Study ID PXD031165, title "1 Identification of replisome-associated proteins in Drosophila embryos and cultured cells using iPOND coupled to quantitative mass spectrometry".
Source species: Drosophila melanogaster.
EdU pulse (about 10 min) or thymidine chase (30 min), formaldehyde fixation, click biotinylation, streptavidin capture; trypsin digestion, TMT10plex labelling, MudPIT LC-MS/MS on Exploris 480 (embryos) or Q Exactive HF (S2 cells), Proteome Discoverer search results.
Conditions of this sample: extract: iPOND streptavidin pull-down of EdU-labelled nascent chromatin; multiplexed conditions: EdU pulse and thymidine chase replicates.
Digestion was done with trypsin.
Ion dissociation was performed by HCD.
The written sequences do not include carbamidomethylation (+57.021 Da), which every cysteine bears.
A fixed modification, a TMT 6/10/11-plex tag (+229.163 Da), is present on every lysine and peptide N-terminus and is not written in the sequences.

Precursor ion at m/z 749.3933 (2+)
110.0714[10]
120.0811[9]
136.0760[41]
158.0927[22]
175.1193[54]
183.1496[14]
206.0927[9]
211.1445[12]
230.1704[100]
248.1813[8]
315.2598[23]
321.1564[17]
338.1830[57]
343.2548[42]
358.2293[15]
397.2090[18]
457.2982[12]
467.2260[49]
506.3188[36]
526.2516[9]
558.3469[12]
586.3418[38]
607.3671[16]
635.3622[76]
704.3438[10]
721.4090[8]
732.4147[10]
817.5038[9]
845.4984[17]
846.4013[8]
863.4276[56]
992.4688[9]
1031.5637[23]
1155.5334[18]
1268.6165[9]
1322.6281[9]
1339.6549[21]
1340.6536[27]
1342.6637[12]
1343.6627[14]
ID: LYEPLADEYR
Estimated confidence: 0.99
Other contenders: none
Molecular formula: C66[13C]4H105N14[15N]O21
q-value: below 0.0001
Observed mass: 1496.772 Da
Residues the ladder does not order: A6-D7
Peak assignments:
y1 175.1193
y2 338.1830
y3 467.2260
y7 863.4276
y8 992.4688
y9 1155.5334
b1 343.2548
b2 506.3188
b3 635.3622
b4 732.4147
b5 845.4984
b7 1031.5637
y1-NH3 158.0927
y2-NH3 321.1564
y7-NH3 846.4013
a1 315.2598
a3 607.3671
a5 817.5038
int(PL-CO) 183.1496
int(PL) 211.1445
int(PLAD) 397.2090
int(PLADE) 526.2516
Imm-Y 136.0760
tag ion 230.1704